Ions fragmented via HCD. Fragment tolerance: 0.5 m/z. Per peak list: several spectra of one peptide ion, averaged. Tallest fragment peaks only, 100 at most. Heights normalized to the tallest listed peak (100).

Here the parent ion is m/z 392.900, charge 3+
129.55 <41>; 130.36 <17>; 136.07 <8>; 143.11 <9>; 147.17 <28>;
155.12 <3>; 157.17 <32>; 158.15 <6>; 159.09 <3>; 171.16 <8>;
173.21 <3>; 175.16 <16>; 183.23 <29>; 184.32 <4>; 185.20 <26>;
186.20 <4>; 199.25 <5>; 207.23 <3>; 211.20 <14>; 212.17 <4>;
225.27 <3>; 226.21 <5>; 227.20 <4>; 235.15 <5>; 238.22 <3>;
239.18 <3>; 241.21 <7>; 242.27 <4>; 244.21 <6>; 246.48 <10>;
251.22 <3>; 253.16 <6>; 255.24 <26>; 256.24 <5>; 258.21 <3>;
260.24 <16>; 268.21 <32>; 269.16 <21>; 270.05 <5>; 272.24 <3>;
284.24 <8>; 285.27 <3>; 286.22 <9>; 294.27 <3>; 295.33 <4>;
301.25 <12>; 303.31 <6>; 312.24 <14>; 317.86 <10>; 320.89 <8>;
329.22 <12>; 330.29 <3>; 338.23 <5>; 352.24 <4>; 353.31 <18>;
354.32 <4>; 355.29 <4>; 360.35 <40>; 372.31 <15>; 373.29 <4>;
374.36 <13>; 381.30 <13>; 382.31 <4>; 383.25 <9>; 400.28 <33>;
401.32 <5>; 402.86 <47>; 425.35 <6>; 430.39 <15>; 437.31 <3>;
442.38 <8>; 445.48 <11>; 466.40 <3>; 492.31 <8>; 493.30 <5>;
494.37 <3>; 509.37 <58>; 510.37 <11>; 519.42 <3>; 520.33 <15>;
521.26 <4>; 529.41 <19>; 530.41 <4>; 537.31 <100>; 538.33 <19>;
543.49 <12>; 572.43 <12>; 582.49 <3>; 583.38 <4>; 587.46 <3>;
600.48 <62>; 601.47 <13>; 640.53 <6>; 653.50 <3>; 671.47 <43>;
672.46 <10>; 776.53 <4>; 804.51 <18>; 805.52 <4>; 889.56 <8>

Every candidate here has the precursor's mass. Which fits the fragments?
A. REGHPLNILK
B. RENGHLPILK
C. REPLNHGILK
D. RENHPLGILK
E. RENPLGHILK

D, peptide RENHPLGILK.

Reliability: 99%
Assignments:
  537.31 b4
  402.86 b7++
  400.28 b3
  268.21 b2-H2O
  147.17 y1
  538.33 b4 13C
  804.51 b7
  260.24 y2
  372.31 a3
  430.39 y4
  520.33 b4-NH3
  374.36 b6++
  543.49 y5
  317.86 b5++
  383.25 b3-NH3
  286.22 b2
  320.89 y6++
  640.53 y6
  401.32 b3 13C
  805.52 b7 13C
  355.29 y3-H2O
  521.26 b4-NH3 13C
  258.21 a2
  272.24 y5++